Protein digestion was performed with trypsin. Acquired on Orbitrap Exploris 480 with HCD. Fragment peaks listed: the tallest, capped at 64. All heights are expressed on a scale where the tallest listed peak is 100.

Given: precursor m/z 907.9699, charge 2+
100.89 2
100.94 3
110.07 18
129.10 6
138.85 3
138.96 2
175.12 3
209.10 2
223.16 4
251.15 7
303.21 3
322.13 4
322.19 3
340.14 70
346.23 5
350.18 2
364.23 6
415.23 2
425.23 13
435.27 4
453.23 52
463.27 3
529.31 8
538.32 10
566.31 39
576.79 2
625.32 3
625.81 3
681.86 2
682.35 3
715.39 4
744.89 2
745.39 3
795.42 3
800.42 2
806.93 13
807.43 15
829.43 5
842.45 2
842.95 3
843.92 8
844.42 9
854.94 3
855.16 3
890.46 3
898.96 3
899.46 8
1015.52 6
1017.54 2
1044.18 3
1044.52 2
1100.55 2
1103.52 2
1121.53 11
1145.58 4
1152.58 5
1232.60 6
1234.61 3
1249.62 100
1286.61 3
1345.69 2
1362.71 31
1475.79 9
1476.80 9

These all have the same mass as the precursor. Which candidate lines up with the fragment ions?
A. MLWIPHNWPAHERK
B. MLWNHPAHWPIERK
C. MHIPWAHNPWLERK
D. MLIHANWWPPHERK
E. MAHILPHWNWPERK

Candidate E, MAHILPHWNWPERK. Matched b and y ion counts: 2 for A, 2 for B, 2 for C, 5 for D and 20 for E.

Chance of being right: 99%
What each peak is: 303.21 y2 | 529.31 y4 | 715.39 y5 | 829.43 y6 | 1015.52 y7 | 1152.58 y8 | 576.79 y8^2 | 1249.62 y9 | 625.32 y9^2 | 1362.71 y10 | 681.86 y10^2 | 1475.79 y11 | 806.93 y12^2 | 842.45 y13^2 | 340.14 b3 | 453.23 b4 | 566.31 b5 | 800.42 b7 | 1100.55 b9 | 1286.61 b10 | 129.10 y1-18 | 415.23 y3-17 | 1232.60 y9-17 | 1345.69 y10-17 | 322.13 b3-18 | 425.23 a4 | 538.32 a5 | 898.96 prec-18^2 | 899.46 prec-17^2 | 209.10 internal-AH | 223.16 internal-HI-28 | 251.15 internal-HI | 322.19 internal-AHI | 364.23 internal-HIL | 435.27 internal-AHIL | 110.07 immonium H | 625.81 y9^2 isotope | 682.35 y10^2 isotope | 807.43 y12^2 isotope | 842.95 y13^2 isotope | 1476.80 y11 isotope